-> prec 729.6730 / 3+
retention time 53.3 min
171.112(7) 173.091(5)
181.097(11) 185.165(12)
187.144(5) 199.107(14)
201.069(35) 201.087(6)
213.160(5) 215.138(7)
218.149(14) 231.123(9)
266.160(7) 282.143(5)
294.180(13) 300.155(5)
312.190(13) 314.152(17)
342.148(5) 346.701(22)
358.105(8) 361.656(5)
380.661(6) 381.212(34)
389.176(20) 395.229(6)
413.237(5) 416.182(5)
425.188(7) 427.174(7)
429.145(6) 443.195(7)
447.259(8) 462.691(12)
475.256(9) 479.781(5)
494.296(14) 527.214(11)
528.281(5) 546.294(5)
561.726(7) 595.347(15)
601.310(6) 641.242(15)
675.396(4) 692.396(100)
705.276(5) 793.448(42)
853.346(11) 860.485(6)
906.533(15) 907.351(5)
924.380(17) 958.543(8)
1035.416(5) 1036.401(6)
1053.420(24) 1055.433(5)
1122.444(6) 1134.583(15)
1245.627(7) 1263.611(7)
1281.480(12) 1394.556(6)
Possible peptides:
- KHNNC(nem)MAEC(nem)LTPTIYAK [high]
Modified residues: N-ethylmaleimide on C5 and N-ethylmaleimide on C9 | Chemical formula: C94H147N25O29S3 | Calculated mass: 2185.9959 Da | Precursor mass error: +0.6 ppm | Share of listed intensity explained: 79% | Bonds covered: 12 of 16 | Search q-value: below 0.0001
Peak assignments:
y2	218.149
y3	381.212
y4	494.296
y5	595.347
y6	692.396
y6++	346.701
y7	793.448
y8	906.533
y9	1134.583
y10	1263.611
b2	266.160
b5++	361.656
b6	853.346
b6++	427.174
b7	924.380
b7++	462.691
b8	1053.420
b8++	527.214
b9	1281.480
b9++	641.242
b10	1394.556
y10-H2O	1245.627
b5-NH3	705.276
b7-NH3	907.351
b8-H2O	1035.416
b8-NH3	1036.401
internal TP-CO	171.112
internal AE-CO	173.091
internal TP-H2O	181.097
internal LT-CO	187.144
internal TP	199.107
internal AE	201.087
internal LT	215.138
internal TPT-H2O	282.143
internal LTP-H2O	294.180
internal TPT	300.155
internal LTP	312.190
internal C(nem)L-CO	314.152
internal C(nem)L	342.148
internal EC(nem)	358.105
internal LTPT	413.237
internal C(nem)LT-H2O	425.188
internal AEC(nem)	429.145
internal C(nem)LT	443.195
internal PTIY	475.256
internal PTIYA	546.294

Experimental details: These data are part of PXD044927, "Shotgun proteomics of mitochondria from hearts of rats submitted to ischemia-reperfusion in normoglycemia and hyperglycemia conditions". Organism: Rattus norvegicus. The sample: material: cardiac mitochondria; treatment: ex vivo ischemia-reperfusion; medium: hyperglycemic Krebs-Henseleit buffer. Protein digestion was performed with trypsin. The instrument used was Q Exactive HF.